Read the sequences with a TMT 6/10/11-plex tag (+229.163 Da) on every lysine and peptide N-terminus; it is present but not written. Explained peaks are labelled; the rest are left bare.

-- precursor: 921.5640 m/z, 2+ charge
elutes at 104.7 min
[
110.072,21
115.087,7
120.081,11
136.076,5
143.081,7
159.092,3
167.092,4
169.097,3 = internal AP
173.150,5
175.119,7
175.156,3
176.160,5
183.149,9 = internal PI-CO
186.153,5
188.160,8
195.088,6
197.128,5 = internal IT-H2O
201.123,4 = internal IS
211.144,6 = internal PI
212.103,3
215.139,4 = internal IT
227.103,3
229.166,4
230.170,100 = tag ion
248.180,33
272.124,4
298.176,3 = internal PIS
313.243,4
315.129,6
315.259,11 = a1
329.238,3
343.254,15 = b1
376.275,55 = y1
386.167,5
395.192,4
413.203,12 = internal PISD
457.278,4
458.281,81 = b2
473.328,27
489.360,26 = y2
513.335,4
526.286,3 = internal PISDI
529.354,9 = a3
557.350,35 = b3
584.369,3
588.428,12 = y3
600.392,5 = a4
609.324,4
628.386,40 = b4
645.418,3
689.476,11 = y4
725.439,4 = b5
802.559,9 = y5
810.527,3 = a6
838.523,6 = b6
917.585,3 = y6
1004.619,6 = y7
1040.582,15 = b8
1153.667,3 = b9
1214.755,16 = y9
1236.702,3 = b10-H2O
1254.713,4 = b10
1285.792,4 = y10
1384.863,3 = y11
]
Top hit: LDVAPISDITVIK (99%)
Theoretical neutral mass: 1841.1279 Da
Mass error: -7.9 ppm
Explained intensity: 72%
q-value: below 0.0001
Stretches of unproven order: none

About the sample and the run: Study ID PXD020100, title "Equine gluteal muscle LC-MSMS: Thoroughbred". The analysed material came from Equus caballus. The digesting enzyme was trypsin. Instrument = Q Exactive HF.